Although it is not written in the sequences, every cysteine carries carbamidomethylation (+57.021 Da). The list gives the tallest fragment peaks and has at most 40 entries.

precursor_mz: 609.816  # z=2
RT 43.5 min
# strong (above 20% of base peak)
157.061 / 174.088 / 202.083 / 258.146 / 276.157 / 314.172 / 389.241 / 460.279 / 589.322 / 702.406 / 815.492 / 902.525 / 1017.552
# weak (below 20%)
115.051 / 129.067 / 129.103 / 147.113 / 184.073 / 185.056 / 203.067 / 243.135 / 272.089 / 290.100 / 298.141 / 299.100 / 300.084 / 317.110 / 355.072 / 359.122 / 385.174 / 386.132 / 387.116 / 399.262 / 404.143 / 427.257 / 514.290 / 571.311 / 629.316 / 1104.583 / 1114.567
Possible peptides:
1. NSDSILEAIQ(+0.98)K | 0.99
Modifications: deamidation on Q10
Chemical formula: C51H87N13O21
Intensity explained: 83%
Bonds covered: 10 of 10
Taxon: Homo sapiens
Observed mass: 1217.617 Da
Residues the ladder does not order: none
Peak identities: 147.113 [y(1) +K]; 276.157 [y(2) +Q(+0.98)]; 389.241 [y(3) +I]; 460.279 [y(4) +A]; 589.322 [y(5) +E]; 702.406 [y(6) +L]; 815.492 [y(7) +I]; 902.525 [y(8) +S]; 1017.552 [y(9) +D]; 1104.583 [y(10) +S]; 202.083 [b(2) +NS]; 317.110 [b(3) +D]; 404.143 [b(4) +S]; 129.103 [y(1)-18]; 258.146 [y(2)-18]; 571.311 [y(5)-18]; 184.073 [b(2)-18]; 185.056 [b(2)-17]; 299.100 [b(3)-18]; 300.084 [b(3)-17]; 386.132 [b(4)-18]; 387.116 [b(4)-17]; 174.088 [a(2)]; 203.067 [int. SD]; 243.135 [int. LE]; 272.089 [int. SDS-18]; 290.100 [int. SDS]; 314.172 [int. LEA]; 427.257 [int. ILEA]

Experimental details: The sample was obtained from Homo sapiens. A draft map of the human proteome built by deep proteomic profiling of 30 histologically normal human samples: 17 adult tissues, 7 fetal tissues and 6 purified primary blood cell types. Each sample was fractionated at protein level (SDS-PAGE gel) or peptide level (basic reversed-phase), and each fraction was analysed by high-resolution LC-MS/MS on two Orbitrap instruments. Sample conditions: clinical group: histologically normal; time: adult; material: heart; extract: basic reversed-phase peptide fractionation; method: basic reversed-phase fractionation, LTQ Orbitrap Velos; fraction: 25. Proteins were digested with trypsin. How were the ions fragmented? By HCD.